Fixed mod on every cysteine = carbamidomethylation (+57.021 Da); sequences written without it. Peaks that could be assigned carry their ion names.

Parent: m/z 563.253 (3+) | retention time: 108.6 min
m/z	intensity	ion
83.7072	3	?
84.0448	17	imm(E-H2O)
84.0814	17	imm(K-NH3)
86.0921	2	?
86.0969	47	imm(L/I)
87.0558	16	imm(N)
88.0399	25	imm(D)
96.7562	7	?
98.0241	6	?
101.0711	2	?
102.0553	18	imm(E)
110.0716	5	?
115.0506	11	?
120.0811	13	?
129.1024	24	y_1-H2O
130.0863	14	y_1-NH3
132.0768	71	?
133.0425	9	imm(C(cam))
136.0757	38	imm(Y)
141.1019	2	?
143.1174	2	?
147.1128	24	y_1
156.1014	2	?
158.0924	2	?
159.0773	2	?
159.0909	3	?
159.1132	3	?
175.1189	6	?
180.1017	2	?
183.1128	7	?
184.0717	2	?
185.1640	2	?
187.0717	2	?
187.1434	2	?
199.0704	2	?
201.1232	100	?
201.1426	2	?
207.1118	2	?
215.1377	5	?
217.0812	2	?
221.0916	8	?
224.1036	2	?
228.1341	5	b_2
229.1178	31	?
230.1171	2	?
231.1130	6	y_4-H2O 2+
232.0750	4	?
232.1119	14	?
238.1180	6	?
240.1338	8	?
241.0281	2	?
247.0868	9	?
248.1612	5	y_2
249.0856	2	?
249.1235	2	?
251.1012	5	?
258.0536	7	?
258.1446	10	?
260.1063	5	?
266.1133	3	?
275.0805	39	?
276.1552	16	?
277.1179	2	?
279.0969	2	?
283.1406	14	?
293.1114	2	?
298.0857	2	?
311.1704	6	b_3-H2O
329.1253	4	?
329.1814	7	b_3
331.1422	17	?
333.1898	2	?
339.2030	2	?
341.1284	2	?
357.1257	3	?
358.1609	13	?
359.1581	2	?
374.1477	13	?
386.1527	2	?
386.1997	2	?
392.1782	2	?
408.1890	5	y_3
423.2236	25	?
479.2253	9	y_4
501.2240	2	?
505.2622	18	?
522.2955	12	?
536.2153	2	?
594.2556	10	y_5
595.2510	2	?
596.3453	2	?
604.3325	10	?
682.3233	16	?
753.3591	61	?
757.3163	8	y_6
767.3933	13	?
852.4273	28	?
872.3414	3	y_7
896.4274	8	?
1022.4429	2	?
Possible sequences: {"INTISSEADYDACTK": "99%"}
Formula: C69H110N18O29S; Theoretical neutral mass: 1686.7407 Da; Bonds covered: 9 of 14; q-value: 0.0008; Stretches of unproven order: I1-N2, I4-A8
Apparently also in the isolation window: NCVACVFEK [z=2] - b_2 275.08, y_2 276.16, b_3 374.15, y_3 423.22, y_5 682.32, y_6 753.36, y_7 852.43

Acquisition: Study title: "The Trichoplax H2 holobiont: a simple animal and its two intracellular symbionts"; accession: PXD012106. Sample from Trichoplax sp. H2. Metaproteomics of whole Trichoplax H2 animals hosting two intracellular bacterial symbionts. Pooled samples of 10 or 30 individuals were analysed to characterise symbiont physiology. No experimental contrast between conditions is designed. FASP digestion of pooled Trichoplax (10 or 30 animals), 0.8-3 ug peptide, nanoLC 75 cm C18 column with 460 min gradient, Q Exactive Plus. Recorded for this sample: material: whole animals. The protease used was trypsin. MS/MS fragmentation: HCD.